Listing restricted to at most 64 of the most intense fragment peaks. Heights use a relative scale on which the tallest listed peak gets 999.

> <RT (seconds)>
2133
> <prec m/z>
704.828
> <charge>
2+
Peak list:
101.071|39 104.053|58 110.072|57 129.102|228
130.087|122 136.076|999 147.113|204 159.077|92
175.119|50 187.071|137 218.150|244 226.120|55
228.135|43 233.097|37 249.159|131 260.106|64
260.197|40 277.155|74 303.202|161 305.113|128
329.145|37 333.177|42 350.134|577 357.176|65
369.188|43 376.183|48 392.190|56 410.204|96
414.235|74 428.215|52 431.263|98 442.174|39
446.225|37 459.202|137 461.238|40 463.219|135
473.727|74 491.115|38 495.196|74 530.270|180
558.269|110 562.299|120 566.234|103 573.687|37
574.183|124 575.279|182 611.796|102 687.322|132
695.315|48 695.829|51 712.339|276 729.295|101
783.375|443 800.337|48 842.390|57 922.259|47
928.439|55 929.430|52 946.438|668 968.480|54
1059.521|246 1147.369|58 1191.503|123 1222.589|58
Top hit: DAYLYAHNQDAK
Assignment confidence: confident, 99%
Formula: C62H89N17O21; Explained intensity: 70%; Bond coverage: 10 of 11; Protein match: Acetyl-CoA carboxylase, biotin carboxylase subunit (PBR_0213, D8DV50); Protein positions: 187-198; Neutral mass: 1407.641 Da
Assigned peaks:
- 136.076: imm. Y
- 946.438: y(8)
- 350.134: b(3)
- 783.375: y(7)
- 712.339: y(6)
- 1059.521: y(9)
- 218.150: y(2)
- 129.102: y(1)-H2O
- 147.113: y(1)
- 575.279: y(5)
- 530.270: y(9) 2+
- 187.071: b(2)
- 463.219: b(4)
- 249.159: internal YL-CO
- 1191.503: b(10)
- 130.087: y(1)-NH3
- 611.796: y(10) 2+
- 159.077: a(2)
- 277.155: internal YL
- 473.727: y(8) 2+
- 495.196: internal HNQD
- 1222.589: y(10)
- 110.072: imm. H
- 392.190: y(7) 2+
- 695.829: p-H2O 2+
- 695.315: y(6)-NH3
- 333.177: y(3)
- 461.238: y(4)
- 101.071: imm. Q

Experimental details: organism=Segatella baroniae B14. The sample: strain: B14; material: cells; medium: M2-B. Proteolytic enzyme: trypsin. Measured on Q Exactive HF (HCD).